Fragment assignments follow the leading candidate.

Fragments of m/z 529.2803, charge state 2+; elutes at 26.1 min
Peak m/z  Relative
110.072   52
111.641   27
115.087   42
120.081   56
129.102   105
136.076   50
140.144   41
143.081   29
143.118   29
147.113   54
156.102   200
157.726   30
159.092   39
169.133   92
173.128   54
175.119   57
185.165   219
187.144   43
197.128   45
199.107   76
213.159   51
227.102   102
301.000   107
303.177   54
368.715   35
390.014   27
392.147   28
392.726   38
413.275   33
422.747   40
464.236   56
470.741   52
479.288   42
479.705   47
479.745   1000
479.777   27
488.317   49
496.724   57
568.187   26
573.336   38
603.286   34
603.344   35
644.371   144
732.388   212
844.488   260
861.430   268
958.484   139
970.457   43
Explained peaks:
175.119,y1 +R
488.317,y3 +LK(lac)
603.344,y4 +D
732.388,y5 +E
861.430,y6 +E
958.484,y7 +P
479.745,y7^2
197.128,b2 +VP
470.741,y7-18^2
169.133,a2
199.107,internal PE-28
227.102,internal PE
Putative IDs:
1) VPEEDLK(lac)R	strong
Modifications: lactylation on K7
Elemental formula: C45H76N12O17
Intensity explained: 49%
Precursor neutral mass: 1056.546 Da
Order not shown by the fragments: L6-K7

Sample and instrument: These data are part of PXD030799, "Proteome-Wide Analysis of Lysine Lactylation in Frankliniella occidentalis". Material from Frankliniella sp. BIOUG14947-G11 was analysed. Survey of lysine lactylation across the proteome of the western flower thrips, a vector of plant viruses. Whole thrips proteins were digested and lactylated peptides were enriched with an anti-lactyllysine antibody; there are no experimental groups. Conditions of this sample: material: whole insect; extract: anti-lactyllysine immunoaffinity enrichment. The sample was digested using trypsin. These are HCD spectra acquired on Q Exactive HF.